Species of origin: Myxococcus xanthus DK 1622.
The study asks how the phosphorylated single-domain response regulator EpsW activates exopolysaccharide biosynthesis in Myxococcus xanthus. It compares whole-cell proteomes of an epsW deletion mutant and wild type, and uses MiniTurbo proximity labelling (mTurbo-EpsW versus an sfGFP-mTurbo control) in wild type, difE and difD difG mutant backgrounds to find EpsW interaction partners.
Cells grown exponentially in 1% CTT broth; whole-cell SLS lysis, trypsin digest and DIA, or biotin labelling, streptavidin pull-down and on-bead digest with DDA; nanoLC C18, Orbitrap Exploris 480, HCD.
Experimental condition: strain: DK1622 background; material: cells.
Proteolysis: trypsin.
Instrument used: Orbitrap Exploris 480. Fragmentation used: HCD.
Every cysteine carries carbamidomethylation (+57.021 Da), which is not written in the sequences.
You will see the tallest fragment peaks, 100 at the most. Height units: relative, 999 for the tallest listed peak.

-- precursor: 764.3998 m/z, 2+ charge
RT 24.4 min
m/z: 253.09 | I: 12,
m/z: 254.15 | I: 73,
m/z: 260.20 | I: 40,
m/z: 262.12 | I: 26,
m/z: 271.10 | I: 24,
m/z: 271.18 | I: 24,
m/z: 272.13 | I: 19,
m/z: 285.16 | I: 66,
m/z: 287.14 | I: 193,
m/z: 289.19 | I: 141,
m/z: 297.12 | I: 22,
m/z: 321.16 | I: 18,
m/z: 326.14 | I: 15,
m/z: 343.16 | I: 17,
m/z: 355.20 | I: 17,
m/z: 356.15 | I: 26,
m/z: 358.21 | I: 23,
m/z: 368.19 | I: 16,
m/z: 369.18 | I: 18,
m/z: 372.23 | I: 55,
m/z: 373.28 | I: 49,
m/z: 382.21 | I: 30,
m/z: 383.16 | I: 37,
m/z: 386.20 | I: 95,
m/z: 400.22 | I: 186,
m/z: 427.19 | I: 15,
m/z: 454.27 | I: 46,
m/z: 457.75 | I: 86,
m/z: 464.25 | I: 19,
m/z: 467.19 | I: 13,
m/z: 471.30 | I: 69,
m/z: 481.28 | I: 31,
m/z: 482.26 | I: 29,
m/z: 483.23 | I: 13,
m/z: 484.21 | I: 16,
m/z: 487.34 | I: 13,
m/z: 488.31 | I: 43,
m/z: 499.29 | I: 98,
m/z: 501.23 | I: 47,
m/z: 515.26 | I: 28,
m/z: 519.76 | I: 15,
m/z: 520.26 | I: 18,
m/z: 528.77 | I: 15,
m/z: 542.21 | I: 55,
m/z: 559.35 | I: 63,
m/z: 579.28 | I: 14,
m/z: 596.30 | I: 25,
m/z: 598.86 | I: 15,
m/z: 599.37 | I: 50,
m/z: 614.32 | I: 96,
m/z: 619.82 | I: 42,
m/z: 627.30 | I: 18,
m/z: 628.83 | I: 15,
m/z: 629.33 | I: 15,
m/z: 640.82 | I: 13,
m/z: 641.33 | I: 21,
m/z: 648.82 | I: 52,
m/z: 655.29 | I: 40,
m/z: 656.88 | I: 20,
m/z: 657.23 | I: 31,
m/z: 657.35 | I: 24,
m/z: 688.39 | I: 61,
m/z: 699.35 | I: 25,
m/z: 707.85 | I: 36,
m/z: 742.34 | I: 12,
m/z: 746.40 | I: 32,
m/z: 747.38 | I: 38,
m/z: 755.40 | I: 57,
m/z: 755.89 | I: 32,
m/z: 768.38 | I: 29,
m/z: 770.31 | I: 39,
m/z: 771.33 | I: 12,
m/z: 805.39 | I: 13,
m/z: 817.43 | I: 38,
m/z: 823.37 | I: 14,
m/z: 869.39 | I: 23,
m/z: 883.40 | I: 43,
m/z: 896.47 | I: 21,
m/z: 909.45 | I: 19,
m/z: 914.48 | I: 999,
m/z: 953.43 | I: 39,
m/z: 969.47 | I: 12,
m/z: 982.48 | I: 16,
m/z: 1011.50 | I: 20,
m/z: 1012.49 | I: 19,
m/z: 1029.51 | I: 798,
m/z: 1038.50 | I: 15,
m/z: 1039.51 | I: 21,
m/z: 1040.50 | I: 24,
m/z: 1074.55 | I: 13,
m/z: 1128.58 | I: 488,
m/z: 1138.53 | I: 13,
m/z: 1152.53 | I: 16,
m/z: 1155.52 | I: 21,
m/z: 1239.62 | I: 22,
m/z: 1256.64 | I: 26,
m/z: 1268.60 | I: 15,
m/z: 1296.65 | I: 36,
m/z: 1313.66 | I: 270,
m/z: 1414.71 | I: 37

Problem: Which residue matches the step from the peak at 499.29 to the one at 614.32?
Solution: The residue mass of aspartate (D) is 115.03, which matches the gap of 115.03.

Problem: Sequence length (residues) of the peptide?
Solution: 14 residues in total.

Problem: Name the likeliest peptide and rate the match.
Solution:
1. LTGQVDPEEADLLK	almost certain

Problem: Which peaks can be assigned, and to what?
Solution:
254.15: b3-H2O
260.20: y2
285.16: int. GQV
287.14: int. TGQ
343.16: int. QVD
356.15: int. PEE
373.28: y3
382.21: b4-H2O
386.20: int. TGQV
427.19: int. PEEA
457.75: y8^2
471.30: a5
481.28: b5-H2O
482.26: b5-NH3
488.31: y4
499.29: b5
515.26: y9^2
542.21: int. PEEAD
559.35: y5
596.30: b6-H2O
614.32: b6
619.82: y11-H2O^2
648.82: y12-NH3^2
655.29: int. PEEADL
688.39: y6
699.35: y13-NH3^2
707.85: y13^2
755.40: p-H2O^2
755.89: p-NH3^2
817.43: y7
896.47: y8-H2O
914.48: y8
1011.50: y9-H2O
1012.49: y9-NH3
1029.51: y9
1128.58: y10
1155.52: b11
1239.62: y11-NH3
1256.64: y11
1268.60: b12
1296.65: y12-NH3
1313.66: y12
1414.71: y13

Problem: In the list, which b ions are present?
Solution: b5, b6, b11 and b12.

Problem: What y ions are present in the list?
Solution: y2, y3, y4, y5, y6, y7, y8, y9, y10, y11, y12 and y13.

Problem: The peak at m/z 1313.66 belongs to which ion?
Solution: The peak at m/z 1313.66 belongs to y12, i.e. the last 12 residues (GQVDPEEADLLK), charge 1+.

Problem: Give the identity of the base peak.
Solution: m/z 914.48 is y8: the last 8 residues (PEEADLLK), charge 1+.